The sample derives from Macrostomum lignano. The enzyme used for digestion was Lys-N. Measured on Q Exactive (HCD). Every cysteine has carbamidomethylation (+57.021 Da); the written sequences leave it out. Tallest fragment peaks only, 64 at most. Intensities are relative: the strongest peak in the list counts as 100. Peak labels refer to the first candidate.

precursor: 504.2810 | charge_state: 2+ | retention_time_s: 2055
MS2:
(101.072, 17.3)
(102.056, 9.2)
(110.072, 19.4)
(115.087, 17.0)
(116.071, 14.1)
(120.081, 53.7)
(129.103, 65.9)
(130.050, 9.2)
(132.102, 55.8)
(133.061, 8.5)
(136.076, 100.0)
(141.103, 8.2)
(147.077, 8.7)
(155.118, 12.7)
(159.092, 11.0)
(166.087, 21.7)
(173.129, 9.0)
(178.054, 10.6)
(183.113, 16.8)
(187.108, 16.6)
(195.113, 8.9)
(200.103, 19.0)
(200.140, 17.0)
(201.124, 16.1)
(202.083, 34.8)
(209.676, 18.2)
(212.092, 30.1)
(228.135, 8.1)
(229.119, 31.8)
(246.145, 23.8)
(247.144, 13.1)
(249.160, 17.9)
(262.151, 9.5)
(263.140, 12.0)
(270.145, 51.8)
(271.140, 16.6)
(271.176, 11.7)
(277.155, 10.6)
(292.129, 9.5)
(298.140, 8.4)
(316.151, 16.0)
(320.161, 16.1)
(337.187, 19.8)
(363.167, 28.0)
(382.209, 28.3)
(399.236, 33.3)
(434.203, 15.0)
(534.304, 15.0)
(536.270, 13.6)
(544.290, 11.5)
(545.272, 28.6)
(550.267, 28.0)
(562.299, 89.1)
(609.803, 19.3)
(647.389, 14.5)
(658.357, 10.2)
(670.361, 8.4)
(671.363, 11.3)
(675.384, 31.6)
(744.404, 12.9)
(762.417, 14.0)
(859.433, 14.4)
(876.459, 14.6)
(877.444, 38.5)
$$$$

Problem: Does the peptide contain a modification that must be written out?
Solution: Negative.

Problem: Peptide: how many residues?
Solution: 9 residues.

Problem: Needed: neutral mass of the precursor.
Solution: Mass (neutral) 1006.547 Da, computed as (m/z − 1.00728) × 2.

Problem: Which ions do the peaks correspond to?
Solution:
- 101.07: Imm-Q
- 132.10: y1
- 136.08: Imm-Y
- 173.13: LS-CO internal
- 183.11: b2-NH3
- 200.10: AQ internal
- 200.14: b2
- 201.12: LS internal
- 202.08: SN internal
- 228.14: y2-H2O
- 229.12: y2-NH3
- 246.15: y2
- 249.16: YL-CO internal
- 271.14: AAQ internal
- 271.18: b3
- 277.16: YL internal
- 292.13: QY internal
- 316.15: y3-NH3
- 363.17: AQY internal
- 382.21: b4-NH3
- 399.24: b4
- 434.20: AAQY internal
- 534.30: a5
- 544.29: b5-H2O
- 545.27: b5-NH3
- 562.30: b5
- 647.39: a6
- 658.36: b6-NH3
- 675.38: b6
- 744.40: b7-H2O
- 762.42: b7
- 859.43: b8-NH3
- 876.46: b8

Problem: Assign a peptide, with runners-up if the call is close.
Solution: KAAQYLSNL
Match probability: 99%

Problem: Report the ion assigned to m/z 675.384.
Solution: At m/z 675.384 the ion is b6, which denotes the first 6 residues (KAAQYL), charge 1+.

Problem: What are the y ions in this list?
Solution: y1 and y2.